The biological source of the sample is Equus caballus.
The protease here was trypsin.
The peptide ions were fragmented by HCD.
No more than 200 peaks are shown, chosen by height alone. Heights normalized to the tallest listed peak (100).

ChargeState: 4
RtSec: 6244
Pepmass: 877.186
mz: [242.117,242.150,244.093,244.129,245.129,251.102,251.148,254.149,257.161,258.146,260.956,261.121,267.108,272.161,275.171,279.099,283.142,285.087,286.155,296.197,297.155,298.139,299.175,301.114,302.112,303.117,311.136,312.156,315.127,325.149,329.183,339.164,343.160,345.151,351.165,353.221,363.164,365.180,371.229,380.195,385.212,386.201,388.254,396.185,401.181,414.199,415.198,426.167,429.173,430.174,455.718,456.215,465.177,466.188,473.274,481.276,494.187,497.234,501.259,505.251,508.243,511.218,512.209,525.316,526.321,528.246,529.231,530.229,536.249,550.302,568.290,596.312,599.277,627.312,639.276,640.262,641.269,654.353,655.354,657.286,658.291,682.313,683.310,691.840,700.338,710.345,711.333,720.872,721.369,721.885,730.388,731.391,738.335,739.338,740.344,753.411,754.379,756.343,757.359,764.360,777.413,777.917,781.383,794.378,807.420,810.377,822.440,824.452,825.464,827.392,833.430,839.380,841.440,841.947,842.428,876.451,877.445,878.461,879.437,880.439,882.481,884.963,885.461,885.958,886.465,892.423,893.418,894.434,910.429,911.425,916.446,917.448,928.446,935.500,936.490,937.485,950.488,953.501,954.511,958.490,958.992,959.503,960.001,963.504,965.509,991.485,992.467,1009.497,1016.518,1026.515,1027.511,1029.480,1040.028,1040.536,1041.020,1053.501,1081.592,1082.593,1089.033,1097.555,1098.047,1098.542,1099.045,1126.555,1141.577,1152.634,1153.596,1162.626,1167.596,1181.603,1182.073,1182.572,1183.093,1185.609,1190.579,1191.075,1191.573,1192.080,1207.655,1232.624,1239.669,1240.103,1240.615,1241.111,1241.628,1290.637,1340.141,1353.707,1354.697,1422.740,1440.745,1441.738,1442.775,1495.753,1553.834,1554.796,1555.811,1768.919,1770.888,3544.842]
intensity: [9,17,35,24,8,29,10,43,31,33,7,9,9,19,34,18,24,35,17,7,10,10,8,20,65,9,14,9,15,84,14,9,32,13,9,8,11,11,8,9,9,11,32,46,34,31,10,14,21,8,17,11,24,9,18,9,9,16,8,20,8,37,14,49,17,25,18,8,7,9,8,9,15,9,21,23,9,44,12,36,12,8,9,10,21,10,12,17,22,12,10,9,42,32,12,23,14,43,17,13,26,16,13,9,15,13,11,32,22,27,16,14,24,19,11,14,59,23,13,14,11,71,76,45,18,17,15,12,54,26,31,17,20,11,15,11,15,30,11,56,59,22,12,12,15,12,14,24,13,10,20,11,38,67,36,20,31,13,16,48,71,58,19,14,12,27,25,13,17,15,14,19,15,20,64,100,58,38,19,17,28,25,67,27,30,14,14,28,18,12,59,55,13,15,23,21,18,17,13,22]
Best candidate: EVNADQVATVVWDYFSQLSNSAKEAVEHLQK
Assignment confidence: firm
Other contenders: none
Chemical formula: C155H237N41O52
Monoisotopic mass: 3504.7161 Da
Explained intensity: 68%
Bond coverage: 27 of 30
Neutral mass: 3504.715 Da
Termini: one end was not made by the enzyme
Order not shown by the fragments: E1-N3, Q30-K31
Peak labels: 242.150 (internal QL), 244.093 (internal DQ), 251.102 (internal DY-CO), 251.148 (internal HL), 254.149 (internal VAT-H2O), 257.161 (y2-H2O+), 258.146 (y2-NH3+), 267.108 (internal EH), 272.161 (internal VAT), 275.171 (y2+), 279.099 (internal DY), 283.142 (internal YF-CO), 286.155 (internal VW), 301.114 (internal NAD), 302.112 (internal WD), 303.117 (internal WD iso1), 311.136 (internal YF), 315.127 (internal ADQ), 325.149 (b3-H2O+), 329.183 (internal SQL), 343.160 (b3+), 363.164 (internal FSQ), 371.229 (y3-NH3+), 380.195 (internal EHL), 386.201 (a4+), 388.254 (y3+), 396.185 (b4-H2O+), 401.181 (internal VWD), 414.199 (b4+), 426.167 (internal DYF), 429.173 (internal NADQ), 430.174 (internal NADQ iso1), 465.177 (internal WDY), 511.218 (b5-H2O+), 525.316 (y4+), 526.321 (y4+ iso1), 529.231 (b5+), 639.276 (b6-H2O+), 640.262 (b6-NH3+), 641.269 (b6-NH3+ iso1), 654.353 (y5+), 655.354 (y5+ iso1), 657.286 (b6+), 658.291 (b6+ iso1), 720.872 (y13++), 721.369 (y13++ iso1), 738.335 (b7-H2O+), 739.338 (b7-H2O+ iso1), 740.344 (b7-H2O+ iso2), 753.411 (y6+), 756.343 (b7+), 777.413 (y14++), 777.917 (y14++ iso1), 807.420 (y7-NH3+), 824.452 (y7+), 827.392 (b8+), 841.440 (y15++), 841.947 (y15++ iso1), 884.963 (y16++), 885.461 (y16++ iso1), 885.958 (y16++ iso2), 886.465 (y16++ iso3), 910.429 (b9-H2O+), 911.425 (b9-H2O+ iso1), 928.446 (b9+), 935.500 (y8-H2O+), 936.490 (y8-NH3+), 937.485 (y8-NH3+ iso1), 950.488 (y25+++), 953.501 (y8+), 954.511 (y8+ iso1), 958.490 (y17++), 958.992 (y17++ iso1), 1009.497 (b10-H2O+), 1027.511 (b10+), 1040.028 (y18++), 1040.536 (y18++ iso1), 1081.592 (y9+), 1082.593 (y9+ iso1), 1089.033 (y19-NH3++), 1097.555 (y19++), 1098.047 (y19++ iso1), 1098.542 (y19++ iso2), 1099.045 (y19++ iso3), 1126.555 (b11+), 1152.634 (y10+), 1182.073 (y20-NH3++), 1182.572 (y20-NH3++ iso1), 1190.579 (y20++), 1191.075 (y20++ iso1), 1191.573 (y20++ iso2), 1192.080 (y20++ iso3), 1239.669 (y11+), 1240.103 (y21++), 1240.615 (y21++ iso1), 1241.111 (y21++ iso2), 1353.707 (y12+), 1422.740 (y13-H2O+), 1440.745 (y13+), 1441.738 (y13+ iso1), 1553.834 (y14+), 1768.919 (y16+)